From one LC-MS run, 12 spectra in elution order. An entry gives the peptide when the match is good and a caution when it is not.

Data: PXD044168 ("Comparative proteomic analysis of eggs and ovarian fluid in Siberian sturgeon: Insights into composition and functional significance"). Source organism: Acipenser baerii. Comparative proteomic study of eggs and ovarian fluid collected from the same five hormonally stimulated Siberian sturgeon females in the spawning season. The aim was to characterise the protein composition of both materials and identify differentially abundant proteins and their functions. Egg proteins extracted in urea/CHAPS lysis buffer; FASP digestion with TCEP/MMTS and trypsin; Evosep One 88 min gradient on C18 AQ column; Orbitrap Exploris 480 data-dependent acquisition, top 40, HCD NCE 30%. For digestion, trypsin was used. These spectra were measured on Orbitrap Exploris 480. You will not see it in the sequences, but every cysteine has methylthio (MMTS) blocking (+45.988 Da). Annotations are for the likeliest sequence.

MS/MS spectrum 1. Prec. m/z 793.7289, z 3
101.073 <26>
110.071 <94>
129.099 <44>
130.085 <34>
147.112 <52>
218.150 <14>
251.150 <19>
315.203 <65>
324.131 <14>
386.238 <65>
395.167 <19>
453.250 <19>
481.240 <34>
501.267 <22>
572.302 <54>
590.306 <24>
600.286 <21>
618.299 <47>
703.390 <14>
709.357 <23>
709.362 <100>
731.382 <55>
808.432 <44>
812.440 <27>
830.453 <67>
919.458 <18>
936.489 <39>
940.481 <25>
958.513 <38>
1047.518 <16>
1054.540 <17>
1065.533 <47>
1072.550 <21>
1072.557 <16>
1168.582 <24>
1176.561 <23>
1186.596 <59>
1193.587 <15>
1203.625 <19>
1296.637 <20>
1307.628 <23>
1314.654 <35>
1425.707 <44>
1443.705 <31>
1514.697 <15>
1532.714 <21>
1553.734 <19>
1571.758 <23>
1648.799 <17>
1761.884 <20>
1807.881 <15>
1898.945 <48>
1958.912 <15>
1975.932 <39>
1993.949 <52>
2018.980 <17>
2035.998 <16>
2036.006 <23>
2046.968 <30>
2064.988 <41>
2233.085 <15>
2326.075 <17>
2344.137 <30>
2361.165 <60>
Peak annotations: y1+ = 147.112, y2+ = 218.150, y3+ = 315.203, y4+ = 386.238, y5+ = 501.267, y6+ = 572.302, y7+ = 709.362, y8+ = 808.432, y9+ = 936.489, y10+ = 1065.533, y11+ = 1193.587, y12+ = 1307.628, y15+ = 1648.799, y16+ = 1761.884, y17+ = 1898.945, y18+ = 2036.006, b4+ = 481.240, b5+ = 618.299, b6+ = 731.382, b7+ = 830.453, b8+ = 958.513, b9+ = 1072.550, b10+ = 1186.596, b11+ = 1314.654, b12+ = 1443.705, b13+ = 1571.758, b15+ = 1807.881, b17+ = 1993.949, b18+ = 2064.988, b20+ = 2233.085, y1-NH3+ = 130.085, y9-NH3+ = 919.458, y10-H2O+ = 1047.518, y11-NH3+ = 1176.561, y14-NH3+ = 1532.714, y18-NH3+ = 2018.980, b5-H2O+ = 600.286, b7-H2O+ = 812.440, b9-H2O+ = 1054.540, b10-H2O+ = 1168.582, b11-H2O+ = 1296.637, b13-H2O+ = 1553.734, b17-H2O+ = 1975.932, b18-H2O+ = 2046.968, a5+ = 590.306, a6+ = 703.390, int(LH) = 251.150, int(HAD) = 324.131, int(HADA) = 395.167, immonium H = 110.071
Possible sequences: {"ETLHHLVQNNQEQVHADAPAK": "99%"}
Error: -3.3 ppm | Backbone bonds with an ion: 18 of 20 | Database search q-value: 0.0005 | Cleavage: one end was not made by the enzyme

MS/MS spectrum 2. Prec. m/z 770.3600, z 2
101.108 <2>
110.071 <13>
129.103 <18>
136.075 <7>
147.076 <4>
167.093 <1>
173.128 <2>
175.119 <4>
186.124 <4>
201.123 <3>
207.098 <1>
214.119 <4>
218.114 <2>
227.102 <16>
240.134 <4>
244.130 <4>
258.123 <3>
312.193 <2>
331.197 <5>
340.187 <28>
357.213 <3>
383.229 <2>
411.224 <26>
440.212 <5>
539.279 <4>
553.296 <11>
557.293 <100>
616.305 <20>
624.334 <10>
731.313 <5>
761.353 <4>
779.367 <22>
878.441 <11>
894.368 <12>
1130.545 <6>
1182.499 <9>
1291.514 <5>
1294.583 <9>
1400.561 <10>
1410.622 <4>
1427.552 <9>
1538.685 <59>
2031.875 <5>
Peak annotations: y1+ = 175.119, y6+ = 731.313, y7+ = 894.368, y11+ = 1294.583, b2+ = 244.130, b3+ = 357.213, b8+ = 878.441, b2-NH3+ = 227.102, b3-NH3+ = 340.187, a1+ = 101.108, immonium H = 110.071, immonium Y = 136.075
Possible sequences: {"KDIGMVYAQHCAR via the M+2 peak": "99%"}
Backbone bonds with an ion: 6 of 12 | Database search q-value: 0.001

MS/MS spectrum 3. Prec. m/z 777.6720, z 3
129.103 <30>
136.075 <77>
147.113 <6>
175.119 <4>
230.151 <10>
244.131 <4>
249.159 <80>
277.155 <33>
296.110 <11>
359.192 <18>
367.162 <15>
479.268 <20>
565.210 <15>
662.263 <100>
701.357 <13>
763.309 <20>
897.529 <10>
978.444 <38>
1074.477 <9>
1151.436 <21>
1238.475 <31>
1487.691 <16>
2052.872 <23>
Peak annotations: y1+ = 147.113, y2+ = 296.110, y5+ = 565.210, y6+ = 662.263, y7+ = 763.309, y11+ = 1151.436, y12+ = 1238.475, y20+ = 2052.872, b2+ = 277.155, b9+ = 978.444, y1-H2O+ = 129.103, y21-H2O++ = 1074.477, a2+ = 249.159, int(DK) = 244.131, int(PGPD) = 367.162, immonium Y = 136.075
Possible sequences: {"YLATDKDGNISGDSETPGPDCK via the M+2 peak": "90%"}
Backbone bonds with an ion: 9 of 21 | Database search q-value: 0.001

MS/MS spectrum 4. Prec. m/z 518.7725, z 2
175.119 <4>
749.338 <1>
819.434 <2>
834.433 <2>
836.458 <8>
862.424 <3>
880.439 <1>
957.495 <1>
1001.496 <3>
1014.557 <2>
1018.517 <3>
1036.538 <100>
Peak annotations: y1+ = 175.119, y7+ = 836.458, b7+ = 749.338, b8+ = 862.424, y7-NH3+ = 819.434, a8+ = 834.433, precursor+ = 1036.538
Possible sequences: {"AEGLQEVLR and a sodium ion in place of a proton (+21.982 Da), position not fixed by the fragments": "40%"}

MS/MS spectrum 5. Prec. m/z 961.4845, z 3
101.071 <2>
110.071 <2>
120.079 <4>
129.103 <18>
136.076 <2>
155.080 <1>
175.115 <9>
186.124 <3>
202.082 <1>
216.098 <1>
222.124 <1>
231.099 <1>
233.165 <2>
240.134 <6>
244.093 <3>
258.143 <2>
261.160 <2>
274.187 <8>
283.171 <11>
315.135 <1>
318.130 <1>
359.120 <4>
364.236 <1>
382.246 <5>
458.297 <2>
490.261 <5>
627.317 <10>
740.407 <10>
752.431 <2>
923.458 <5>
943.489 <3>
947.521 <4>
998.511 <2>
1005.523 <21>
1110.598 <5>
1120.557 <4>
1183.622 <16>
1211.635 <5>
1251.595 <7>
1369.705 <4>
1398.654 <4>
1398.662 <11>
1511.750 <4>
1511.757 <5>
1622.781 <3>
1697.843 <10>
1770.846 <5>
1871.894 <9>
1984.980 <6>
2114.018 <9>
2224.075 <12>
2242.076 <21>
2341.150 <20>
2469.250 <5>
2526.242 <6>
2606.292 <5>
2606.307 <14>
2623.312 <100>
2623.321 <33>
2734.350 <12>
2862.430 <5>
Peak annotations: y2+ = 274.187, y4+ = 490.261, y5+ = 627.317, y6+ = 740.407, y8+ = 1005.523, y9+ = 1120.557, y10+ = 1251.595, y11+ = 1398.662, y12+ = 1511.750, y14+ = 1770.846, y15+ = 1871.894, y16+ = 1984.980, y17+ = 2114.018, y18+ = 2242.076, y19+ = 2341.150, y20+ = 2469.250, y21+ = 2526.242, y22+ = 2623.312, b2+ = 258.143, b12+ = 1369.705, y13-NH3+ = 1622.781, y18-H2O+ = 2224.075, y22-NH3+ = 2606.292, y23-H2O+ = 2734.350, b2-H2O+ = 240.134, int(PG) = 155.080, int(GK) = 186.124, int(LF-CO) = 233.165, int(LF) = 261.160, int(PGKV) = 382.246, immonium Q = 101.071, immonium H = 110.071, immonium F = 120.079
Possible sequences: {"KEPGKVQELTMQLFMDHQLHSEVR via the M+2 peak": "99%"}
Backbone bonds with an ion: 18 of 23 | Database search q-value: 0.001

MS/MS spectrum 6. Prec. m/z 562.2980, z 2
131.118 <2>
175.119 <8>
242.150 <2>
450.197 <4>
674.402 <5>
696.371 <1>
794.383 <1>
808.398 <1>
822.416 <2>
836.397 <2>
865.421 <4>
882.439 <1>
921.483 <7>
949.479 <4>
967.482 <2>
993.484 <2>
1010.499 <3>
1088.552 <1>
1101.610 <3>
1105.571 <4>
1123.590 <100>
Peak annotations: y1+ = 175.119, y6+ = 674.402, y8+ = 882.439, y9+ = 1010.499, b2+ = 242.150, b4+ = 450.197, b8+ = 836.397, b9+ = 949.479, y7-NH3+ = 794.383, y8-NH3+ = 865.421, y9-NH3+ = 993.484, a8+ = 808.398, a9+ = 921.483, precursor+ = 1123.590
Possible sequences: {"IQADALMALR + a sodium ion in place of a proton (+21.982 Da) (site open)": "90%"}

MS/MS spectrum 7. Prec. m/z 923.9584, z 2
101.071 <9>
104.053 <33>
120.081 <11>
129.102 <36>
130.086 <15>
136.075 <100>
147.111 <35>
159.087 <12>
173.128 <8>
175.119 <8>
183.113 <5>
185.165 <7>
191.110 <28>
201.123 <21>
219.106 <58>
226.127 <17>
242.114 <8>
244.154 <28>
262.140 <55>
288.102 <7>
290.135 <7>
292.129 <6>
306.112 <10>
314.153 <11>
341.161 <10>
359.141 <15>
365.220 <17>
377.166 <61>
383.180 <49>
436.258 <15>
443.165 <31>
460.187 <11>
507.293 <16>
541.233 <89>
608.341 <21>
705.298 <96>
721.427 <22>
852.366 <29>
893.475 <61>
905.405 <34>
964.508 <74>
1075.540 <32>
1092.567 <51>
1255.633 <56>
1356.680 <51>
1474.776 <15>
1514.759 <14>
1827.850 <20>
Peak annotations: y1+ = 147.111, y3+ = 365.220, y4+ = 436.258, y5+ = 507.293, y6+ = 608.341, y7+ = 721.427, y9+ = 893.475, y10+ = 964.508, y11+ = 1092.567, y12+ = 1255.633, y13+ = 1356.680, y15+ = 1514.759, b2+ = 201.123, y1-H2O+ = 129.102, y1-NH3+ = 130.086, y11-NH3+ = 1075.540, b2-H2O+ = 183.113, b3-H2O+ = 314.153, a2+ = 173.128, int(SMS-H2O) = 288.102, int(YQ) = 292.129, int(SMS) = 306.112, immonium Q = 101.071, immonium M = 104.053, immonium F = 120.081, immonium Y = 136.075
Possible sequences: {"ISMSATYQAGDLTAAFAK via the M+1 peak": "99%"}
Backbone bonds with an ion: 13 of 17 | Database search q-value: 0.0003

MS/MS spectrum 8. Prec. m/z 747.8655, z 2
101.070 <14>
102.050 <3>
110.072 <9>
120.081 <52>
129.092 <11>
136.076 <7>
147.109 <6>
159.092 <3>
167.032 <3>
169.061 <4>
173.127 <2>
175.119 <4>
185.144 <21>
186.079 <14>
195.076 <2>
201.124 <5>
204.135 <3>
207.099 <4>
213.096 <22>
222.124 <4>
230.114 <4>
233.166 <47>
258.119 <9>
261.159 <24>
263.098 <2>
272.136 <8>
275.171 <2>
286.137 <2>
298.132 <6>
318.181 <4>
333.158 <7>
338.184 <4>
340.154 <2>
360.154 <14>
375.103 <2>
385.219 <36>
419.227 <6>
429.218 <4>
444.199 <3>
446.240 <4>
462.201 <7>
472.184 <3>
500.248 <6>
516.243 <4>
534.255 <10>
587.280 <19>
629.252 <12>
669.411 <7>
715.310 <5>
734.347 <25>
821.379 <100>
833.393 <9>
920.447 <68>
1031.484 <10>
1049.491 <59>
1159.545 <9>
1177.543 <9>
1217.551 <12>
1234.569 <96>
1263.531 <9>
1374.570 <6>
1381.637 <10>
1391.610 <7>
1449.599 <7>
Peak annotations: y1+ = 175.119, y2+ = 272.136, y3+ = 385.219, y4+ = 500.248, y5+ = 587.280, y6+ = 734.347, y7+ = 821.379, y8+ = 920.447, y9+ = 1049.491, y10+ = 1177.543, y11+ = 1234.569, y12+ = 1381.637, b2+ = 261.159, b3+ = 318.181, b4+ = 446.240, y9-H2O+ = 1031.484, y9-H2O++ = 516.243, y10-H2O+ = 1159.545, y11-NH3+ = 1217.551, b4-NH3+ = 429.218, a2+ = 233.166, int(FGQ) = 333.158, int(FGQE) = 462.201, immonium Q = 101.070, immonium F = 120.081
Possible sequences: {"LFGQEVSFSDID[-18.0106]R": "90%"}
Error: +0.9 ppm | Backbone bonds with an ion: 12 of 12 | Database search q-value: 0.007

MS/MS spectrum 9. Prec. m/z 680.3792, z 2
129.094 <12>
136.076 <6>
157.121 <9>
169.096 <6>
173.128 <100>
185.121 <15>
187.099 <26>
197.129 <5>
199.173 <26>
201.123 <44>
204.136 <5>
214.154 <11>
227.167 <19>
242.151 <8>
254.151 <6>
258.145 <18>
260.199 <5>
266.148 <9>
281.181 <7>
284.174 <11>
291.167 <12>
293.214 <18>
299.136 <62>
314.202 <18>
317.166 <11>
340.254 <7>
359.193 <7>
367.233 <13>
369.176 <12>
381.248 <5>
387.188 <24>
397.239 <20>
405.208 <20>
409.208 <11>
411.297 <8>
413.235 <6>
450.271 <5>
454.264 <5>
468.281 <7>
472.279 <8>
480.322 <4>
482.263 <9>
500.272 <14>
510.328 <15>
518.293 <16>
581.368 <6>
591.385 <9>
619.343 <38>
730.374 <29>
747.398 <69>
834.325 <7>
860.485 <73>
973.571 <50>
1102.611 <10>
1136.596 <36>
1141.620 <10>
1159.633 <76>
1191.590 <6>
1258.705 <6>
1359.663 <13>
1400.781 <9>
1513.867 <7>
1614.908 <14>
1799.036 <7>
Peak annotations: y2+ = 204.136, y3+ = 291.167, y4+ = 405.208, y5+ = 518.293, y6+ = 619.343, y7+ = 747.398, y8+ = 860.485, y9+ = 973.571, y10+ = 1102.611, y11+ = 1159.633, b2+ = 201.123, b3+ = 258.145, b4+ = 387.188, b5+ = 500.272, y7-NH3+ = 730.374, y11-H2O+ = 1141.620, b4-H2O+ = 369.176, b5-H2O+ = 482.263, a2+ = 173.128, a4+ = 359.193, a5+ = 472.279, int(IQ-CO) = 214.154, int(IQ) = 242.151
Possible sequences: {"SLGELIQTLNSGK": "75%"}

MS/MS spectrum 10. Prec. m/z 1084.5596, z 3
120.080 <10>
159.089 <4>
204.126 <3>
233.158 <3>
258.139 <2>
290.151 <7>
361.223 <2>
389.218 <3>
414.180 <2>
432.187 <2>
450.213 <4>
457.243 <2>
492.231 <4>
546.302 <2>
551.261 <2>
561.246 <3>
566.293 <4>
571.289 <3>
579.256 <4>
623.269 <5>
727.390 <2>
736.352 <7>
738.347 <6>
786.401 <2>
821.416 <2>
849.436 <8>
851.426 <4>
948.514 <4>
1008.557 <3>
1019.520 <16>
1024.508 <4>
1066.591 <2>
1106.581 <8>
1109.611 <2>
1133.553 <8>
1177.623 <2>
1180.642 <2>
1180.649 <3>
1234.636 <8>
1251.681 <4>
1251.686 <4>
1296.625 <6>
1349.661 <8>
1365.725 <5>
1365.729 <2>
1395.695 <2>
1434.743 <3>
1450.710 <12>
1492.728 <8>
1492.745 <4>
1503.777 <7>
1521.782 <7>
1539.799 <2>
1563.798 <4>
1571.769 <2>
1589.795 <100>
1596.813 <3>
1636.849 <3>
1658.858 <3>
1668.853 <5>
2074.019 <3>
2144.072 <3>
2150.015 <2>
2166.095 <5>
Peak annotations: y4+ = 492.231, y5+ = 623.269, y6+ = 736.352, y7+ = 849.436, y8+ = 948.514, y10+ = 1106.581, y11+ = 1177.623, y12+ = 1234.636, y13+ = 1349.661, y14+ = 1450.710, y15+ = 1563.798, y31++ = 1589.795, b3+ = 290.151, b4+ = 389.218, b10+ = 1008.557, b11+ = 1109.611, b12+ = 1180.649, b13+ = 1251.686, b14+ = 1365.729, b16+ = 1539.799, b22+ = 2144.072, b11-H2O++ = 546.302, b15-H2O+ = 1434.743, b16-H2O+ = 1521.782, b17-H2O+ = 1668.853, a4+ = 361.223, immonium F = 120.080
Possible sequences: {"AAFVKPHGTVTAANSSFLTDGASAVLLMSEEK via the M+2 peak": "99%"}
Backbone bonds with an ion: 20 of 31 | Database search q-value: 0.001

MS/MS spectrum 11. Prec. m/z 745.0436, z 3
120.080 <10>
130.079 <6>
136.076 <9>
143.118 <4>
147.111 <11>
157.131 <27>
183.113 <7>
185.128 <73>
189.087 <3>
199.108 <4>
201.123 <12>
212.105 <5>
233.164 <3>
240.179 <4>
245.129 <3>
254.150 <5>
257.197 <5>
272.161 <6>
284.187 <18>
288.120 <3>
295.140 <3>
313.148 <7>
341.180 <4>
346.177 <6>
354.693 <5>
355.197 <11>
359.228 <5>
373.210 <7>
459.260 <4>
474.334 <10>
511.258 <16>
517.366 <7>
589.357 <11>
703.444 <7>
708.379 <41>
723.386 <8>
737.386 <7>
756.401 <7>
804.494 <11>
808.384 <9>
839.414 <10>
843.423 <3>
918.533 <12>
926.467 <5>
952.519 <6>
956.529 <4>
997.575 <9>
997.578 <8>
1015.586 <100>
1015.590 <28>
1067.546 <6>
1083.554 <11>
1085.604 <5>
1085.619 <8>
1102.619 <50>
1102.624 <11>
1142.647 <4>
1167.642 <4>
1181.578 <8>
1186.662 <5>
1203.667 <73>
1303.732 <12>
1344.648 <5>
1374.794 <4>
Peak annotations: y6+ = 708.379, y6++ = 354.693, y7+ = 839.414, y8+ = 952.519, y9+ = 1067.546, y10+ = 1181.578, y11+ = 1344.648, b2+ = 199.108, b3+ = 346.177, b4+ = 459.260, immonium F = 120.080, immonium Y = 136.076, y6++ iso1 = 355.197
Possible sequences: {"TPFLLSGTAYNDLMPHDLAR via the M+1 peak": "90%"}
Backbone bonds with an ion: 9 of 19 | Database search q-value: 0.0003

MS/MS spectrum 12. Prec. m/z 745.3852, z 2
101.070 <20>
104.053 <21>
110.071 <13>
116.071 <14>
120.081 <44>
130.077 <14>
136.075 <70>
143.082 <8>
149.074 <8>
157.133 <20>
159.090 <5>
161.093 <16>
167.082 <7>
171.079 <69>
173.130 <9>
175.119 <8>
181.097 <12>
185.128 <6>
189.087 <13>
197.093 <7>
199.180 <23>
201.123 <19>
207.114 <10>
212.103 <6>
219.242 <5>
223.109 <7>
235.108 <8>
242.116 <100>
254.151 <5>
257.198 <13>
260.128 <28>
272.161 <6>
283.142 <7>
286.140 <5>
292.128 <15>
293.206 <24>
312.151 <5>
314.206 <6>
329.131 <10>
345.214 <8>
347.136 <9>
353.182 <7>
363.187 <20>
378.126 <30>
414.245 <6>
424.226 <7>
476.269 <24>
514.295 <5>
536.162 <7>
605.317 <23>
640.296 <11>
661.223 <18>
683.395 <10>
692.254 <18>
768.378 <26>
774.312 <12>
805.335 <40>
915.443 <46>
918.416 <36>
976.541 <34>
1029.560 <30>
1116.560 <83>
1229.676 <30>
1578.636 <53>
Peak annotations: y3+ = 363.187, y4+ = 476.269, y5+ = 605.317, y6+ = 768.378, y7+ = 915.443, b2+ = 189.087, b3+ = 260.128, b2-H2O+ = 171.079, b3-H2O+ = 242.116, a2+ = 161.093, int(AIS-H2O) = 254.151, int(AIS) = 272.161, int(ISL) = 314.206, int(LFY) = 424.226, immonium F = 120.081, immonium Y = 136.075
Possible sequences: {"STAISLFYELSEK via the M+2 peak": "99%"}
Backbone bonds with an ion: 7 of 12 | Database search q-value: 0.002